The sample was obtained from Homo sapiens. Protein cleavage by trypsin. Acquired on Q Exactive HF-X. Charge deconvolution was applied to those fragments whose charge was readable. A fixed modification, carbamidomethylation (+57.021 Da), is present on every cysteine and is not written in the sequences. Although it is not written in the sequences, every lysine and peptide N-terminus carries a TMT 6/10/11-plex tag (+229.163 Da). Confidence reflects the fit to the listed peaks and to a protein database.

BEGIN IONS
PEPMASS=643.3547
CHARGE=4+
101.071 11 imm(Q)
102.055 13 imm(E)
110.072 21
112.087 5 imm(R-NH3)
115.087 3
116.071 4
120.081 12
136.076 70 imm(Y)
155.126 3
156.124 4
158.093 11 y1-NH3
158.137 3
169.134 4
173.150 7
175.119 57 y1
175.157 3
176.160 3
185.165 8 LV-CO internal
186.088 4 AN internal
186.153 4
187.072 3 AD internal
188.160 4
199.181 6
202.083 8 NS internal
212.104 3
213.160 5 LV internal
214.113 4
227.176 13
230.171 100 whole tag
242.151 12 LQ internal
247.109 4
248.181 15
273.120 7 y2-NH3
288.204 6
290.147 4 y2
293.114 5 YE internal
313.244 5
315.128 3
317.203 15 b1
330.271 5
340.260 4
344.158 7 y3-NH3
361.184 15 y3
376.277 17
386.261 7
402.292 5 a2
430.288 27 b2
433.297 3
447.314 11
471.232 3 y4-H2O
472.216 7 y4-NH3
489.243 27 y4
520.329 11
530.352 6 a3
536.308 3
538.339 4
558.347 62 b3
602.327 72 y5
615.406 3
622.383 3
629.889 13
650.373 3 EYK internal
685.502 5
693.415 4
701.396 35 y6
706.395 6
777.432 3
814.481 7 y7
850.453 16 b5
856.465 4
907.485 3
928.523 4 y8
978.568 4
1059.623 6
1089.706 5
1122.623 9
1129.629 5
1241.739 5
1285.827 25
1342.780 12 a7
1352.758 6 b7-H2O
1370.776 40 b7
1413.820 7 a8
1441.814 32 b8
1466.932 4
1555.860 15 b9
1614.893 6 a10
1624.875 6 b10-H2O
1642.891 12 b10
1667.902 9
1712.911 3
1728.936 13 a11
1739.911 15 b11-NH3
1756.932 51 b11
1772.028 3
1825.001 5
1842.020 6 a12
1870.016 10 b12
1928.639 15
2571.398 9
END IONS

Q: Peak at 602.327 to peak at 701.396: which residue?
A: Subtraction gives 99.069, which matches the residue mass of valine (V) (99.068).

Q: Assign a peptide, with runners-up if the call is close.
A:
1. SLQYEYKANSNLVLQADR: 99%

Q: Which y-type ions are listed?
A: y1, y2, y3, y4, y5, y6, y7 and y8.

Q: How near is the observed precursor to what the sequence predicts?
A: m/z (calc) = 643.3549; error = -0.4 ppm.